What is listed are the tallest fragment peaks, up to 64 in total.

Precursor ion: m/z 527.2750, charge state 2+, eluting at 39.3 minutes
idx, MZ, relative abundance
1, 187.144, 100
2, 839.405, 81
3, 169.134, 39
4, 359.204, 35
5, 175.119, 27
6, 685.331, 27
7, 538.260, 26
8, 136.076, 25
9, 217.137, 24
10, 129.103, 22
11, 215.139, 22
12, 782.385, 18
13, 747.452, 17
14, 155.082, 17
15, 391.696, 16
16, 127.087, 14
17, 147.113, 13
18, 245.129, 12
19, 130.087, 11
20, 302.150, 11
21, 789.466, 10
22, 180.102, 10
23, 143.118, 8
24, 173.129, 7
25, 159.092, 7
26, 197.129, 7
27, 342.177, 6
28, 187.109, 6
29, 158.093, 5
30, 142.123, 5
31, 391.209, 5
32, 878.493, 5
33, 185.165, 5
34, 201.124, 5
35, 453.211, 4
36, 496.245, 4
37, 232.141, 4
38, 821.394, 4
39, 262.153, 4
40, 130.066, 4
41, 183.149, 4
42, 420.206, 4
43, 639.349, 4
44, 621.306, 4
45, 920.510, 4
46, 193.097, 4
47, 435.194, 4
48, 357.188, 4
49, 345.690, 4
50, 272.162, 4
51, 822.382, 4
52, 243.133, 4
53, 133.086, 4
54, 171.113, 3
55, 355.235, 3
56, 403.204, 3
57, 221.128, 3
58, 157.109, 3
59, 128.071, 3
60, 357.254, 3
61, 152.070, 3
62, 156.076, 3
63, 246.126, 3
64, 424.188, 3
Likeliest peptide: not identified

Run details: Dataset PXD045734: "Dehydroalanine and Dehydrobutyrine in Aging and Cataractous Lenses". Taxon: Homo sapiens. Conditions of this sample: material: lens fiber cells; extract: urea-insoluble fraction; lens region: cortex. Proteolysis was carried out with trypsin. Setup: Q Exactive, HCD.